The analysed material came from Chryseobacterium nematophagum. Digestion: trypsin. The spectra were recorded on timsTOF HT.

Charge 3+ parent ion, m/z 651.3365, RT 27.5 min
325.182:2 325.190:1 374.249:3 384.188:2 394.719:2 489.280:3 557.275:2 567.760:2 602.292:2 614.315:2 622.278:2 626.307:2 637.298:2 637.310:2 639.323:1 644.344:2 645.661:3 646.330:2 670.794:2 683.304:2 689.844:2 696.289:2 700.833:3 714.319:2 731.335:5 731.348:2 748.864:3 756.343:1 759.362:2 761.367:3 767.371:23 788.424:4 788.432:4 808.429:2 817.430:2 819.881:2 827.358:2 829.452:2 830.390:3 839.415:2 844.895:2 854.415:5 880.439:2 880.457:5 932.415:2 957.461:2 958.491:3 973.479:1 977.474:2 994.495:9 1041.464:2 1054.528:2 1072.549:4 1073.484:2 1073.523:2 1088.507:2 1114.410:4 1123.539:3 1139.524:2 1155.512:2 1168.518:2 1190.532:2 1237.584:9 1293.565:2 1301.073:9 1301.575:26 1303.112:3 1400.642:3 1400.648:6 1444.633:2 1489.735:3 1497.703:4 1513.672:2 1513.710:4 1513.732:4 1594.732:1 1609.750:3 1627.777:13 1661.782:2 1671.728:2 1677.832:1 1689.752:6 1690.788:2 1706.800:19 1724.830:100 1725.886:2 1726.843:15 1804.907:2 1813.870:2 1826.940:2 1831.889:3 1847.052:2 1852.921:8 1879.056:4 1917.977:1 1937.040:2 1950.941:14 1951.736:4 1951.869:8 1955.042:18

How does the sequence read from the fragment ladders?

A neutral mass of 1950.988 Da follows from the precursor at m/z 651.3365 with charge 3+.

y series from the C-terminal end, starting value H2O + H+ (19.018):
y 374.249: +355.231 = a gap of unknown composition
y 489.280: +115.031 = D
y 767.371: +278.091 = maybe D + Y, or F + M, or M + M(+15.99); order not shown
y 880.457: +113.086 = L/I
y 994.495: +114.038 = N
y 1123.539: +129.044 = E
y 1237.584: +114.045 = N
y 1400.642: +163.058 = Y
y 1513.732: +113.090 = L/I
y 1627.777: +114.045 = N
y 1724.830: +97.053 = P
y 1852.921: +128.091 = K
From the final y ion to the whole peptide (MH+): 99.07 = V

b ions read from the N-terminal end; the starting point is a proton (1.007):
b 829.452: +828.445 = a gap of unknown composition
b 958.491: +129.039 = E
b 1072.549: +114.058 = N

What the steps support is VKPNLYNENL[278.091 Da]D[355.231 Da]; they leave the rest open. Mass does not tell L from I, so L stands for either.

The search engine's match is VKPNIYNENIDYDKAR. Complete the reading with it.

DY weighs 278.090, for the gap of 278.091.
KAR weighs 355.233, for the gap of 355.231.
Calculated mass 1950.980 Da; observed 1950.988 Da.

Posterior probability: 0.99
Interpreted peaks: 1724.830 y14; 767.371 y6; 1706.800 y14-H2O; 1627.777 y13; 994.495 y8; 1237.584 y10; 1852.921 y15; 854.415 y14-NH3++; 731.335 internal-PNIYNE; 880.457 y7; 1072.549 b9; 1513.732 y12; 1400.642 y11; 958.491 b8; 1123.539 y9; 700.833 y11++; 374.249 y3; 645.661 precursor-NH3+++; 1609.750 y13-H2O; 489.280 y4; 748.864 y12-NH3++; 602.292 internal-PNIYN; 829.452 b7; 1054.528 b9-H2O; 880.439 b15-H2O++; 977.474 y8-NH3; 384.188 y6++; 325.190 internal-PNI